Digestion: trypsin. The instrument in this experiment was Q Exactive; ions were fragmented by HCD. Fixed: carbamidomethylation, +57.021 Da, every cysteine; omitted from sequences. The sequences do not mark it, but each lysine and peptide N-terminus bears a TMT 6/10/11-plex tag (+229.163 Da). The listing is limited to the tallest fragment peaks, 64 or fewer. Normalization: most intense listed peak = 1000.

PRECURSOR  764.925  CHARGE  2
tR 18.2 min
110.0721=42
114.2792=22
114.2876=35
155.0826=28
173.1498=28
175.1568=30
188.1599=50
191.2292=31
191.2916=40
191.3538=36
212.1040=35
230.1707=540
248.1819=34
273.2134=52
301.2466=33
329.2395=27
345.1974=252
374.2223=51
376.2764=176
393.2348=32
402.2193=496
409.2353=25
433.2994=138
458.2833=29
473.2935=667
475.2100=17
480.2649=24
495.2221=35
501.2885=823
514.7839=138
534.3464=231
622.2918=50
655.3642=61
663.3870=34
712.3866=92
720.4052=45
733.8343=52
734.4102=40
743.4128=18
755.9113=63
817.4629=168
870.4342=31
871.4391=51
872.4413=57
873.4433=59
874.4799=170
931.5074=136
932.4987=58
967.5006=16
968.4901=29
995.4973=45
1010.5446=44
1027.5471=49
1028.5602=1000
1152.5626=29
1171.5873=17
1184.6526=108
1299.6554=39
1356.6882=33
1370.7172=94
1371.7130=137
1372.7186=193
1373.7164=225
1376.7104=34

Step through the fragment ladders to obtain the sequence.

For the precursor at m/z 764.925 in charge state 2+, the neutral mass is 1527.835 Da.

y ladder as read from the C-terminus, with water plus a proton (19.018) as the base:
y1 376.2764: +357.2586 = K(+229.16)
y2 433.2994: +57.0230 = G
y3 534.3464: +101.0470 = T
y4 663.3870: +129.0406 = E
y5 720.4052: +57.0182 = G
y6 817.4629: +97.0577 = P
y7 874.4799: +57.0170 = G
y8 931.5074: +57.0275 = G
y9 1028.5602: +97.0528 = P
y? 1184.6526: +156.0924 = possibly R, or G + V (order not shown)
What is left from the last y ion to MH+: 344.19 = D with the terminal +229.16

b ions read from the N-terminal end; the starting point is a proton (1.007):
b1 345.1974: +344.1901 = D with the terminal +229.16
b2 402.2193: +57.0219 = G
b3 501.2885: +99.0692 = V
b5 655.3642: +154.0757 = possibly G + P (order not shown)
b6 712.3866: +57.0224 = G
b? 995.4973: +283.1107 = a gap that this step does not resolve
Whole peptide (MH+, less water) minus the last b ion: 515.33 = a gap that this step does not resolve

Result: DGVPGGPGETGK, 1527.830 Da (calculated).

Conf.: 0.99
Ions assigned: 376.28 y1, 433.30 y2, 534.35 y3, 663.39 y4, 720.41 y5, 817.46 y6, 409.24 y6++, 874.48 y7, 931.51 y8, 1028.56 y9, 514.78 y9++, 1184.65 y11, 345.20 b1, 402.22 b2, 501.29 b3, 655.36 b5, 712.39 b6, 995.50 b9, 1010.54 y9-H2O, 374.22 a2, 473.29 a3, 967.50 a9, 755.91 p-H2O++, 155.08 internal PG, 212.10 internal PGG, 495.22 internal PGGPGE, 230.17 tag ion